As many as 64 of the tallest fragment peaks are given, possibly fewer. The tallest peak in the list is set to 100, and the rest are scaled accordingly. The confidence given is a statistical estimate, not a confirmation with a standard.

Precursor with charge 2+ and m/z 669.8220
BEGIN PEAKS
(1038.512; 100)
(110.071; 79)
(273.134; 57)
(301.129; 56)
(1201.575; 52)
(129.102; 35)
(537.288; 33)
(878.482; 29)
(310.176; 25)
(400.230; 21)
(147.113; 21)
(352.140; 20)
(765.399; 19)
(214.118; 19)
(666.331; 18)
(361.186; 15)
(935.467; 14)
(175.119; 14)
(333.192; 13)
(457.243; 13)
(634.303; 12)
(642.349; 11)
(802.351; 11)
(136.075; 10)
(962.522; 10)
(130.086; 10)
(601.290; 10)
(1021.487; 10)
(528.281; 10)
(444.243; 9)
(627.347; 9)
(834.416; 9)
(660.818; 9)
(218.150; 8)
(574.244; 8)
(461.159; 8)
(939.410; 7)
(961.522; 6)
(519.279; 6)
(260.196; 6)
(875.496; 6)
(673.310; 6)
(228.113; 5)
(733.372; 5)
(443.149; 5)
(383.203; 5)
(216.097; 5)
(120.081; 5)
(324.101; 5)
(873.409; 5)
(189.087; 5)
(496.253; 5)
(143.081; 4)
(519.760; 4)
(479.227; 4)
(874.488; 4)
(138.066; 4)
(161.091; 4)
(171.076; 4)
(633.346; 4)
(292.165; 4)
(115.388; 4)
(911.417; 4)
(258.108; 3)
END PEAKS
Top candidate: HYC[Carbamidomethyl]LVEHPQR
Reliability: high
Other contenders: none
Modified residues: carbamidomethylation on C3
Precursor mass error: -0.3 ppm
Source protein: Ryanodine receptor 2 (RYR2, Q92736)
Position in protein: 3572-3581
Neutral mass: 1337.629 Da
Residues the ladder does not order: P8-Q9
Fragment assignments: 175.12 = y1 | 400.23 = y3 | 537.29 = y4 | 666.33 = y5 | 765.40 = y6 | 383.20 = y6^2 | 878.48 = y7 | 1038.51 = y8 | 519.76 = y8^2 | 1201.58 = y9 | 601.29 = y9^2 | 301.13 = b2 | 461.16 = b3 | 574.24 = b4 | 673.31 = b5 | 802.35 = b6 | 939.41 = b7 | 519.28 = y4-H2O | 1021.49 = y8-NH3 | 443.15 = b3-H2O | 273.13 = a2 | 911.42 = a7 | 660.82 = parent-H2O^2 | 324.10 = int YC[Carbamidomethyl] | 110.07 = H immonium | 136.08 = Y immonium

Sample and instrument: The specimen is from Homo sapiens. Experimental condition: material: right atrium biopsy; clinical group: mitral valve regurgitation; fraction: 4. The proteins underwent trypsin digestion. Acquisition: HCD on Q Exactive.